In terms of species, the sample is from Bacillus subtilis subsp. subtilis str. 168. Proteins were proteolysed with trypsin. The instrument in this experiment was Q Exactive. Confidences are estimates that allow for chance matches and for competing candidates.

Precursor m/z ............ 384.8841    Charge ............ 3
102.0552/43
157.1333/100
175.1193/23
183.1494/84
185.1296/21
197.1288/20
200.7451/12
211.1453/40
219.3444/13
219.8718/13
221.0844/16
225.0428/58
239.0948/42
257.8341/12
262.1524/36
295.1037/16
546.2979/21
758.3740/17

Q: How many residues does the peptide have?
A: Peptide length = 11 residues.

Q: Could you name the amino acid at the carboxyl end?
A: Arginine, written R.

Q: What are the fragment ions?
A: 157.1333 a2, 175.1193 y1, 185.1296 b2, 262.1524 y2, 546.2979 y5, 758.3740 y7

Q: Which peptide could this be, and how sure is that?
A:
  ALPIPDANVSR (0.99)

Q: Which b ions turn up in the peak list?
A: b2.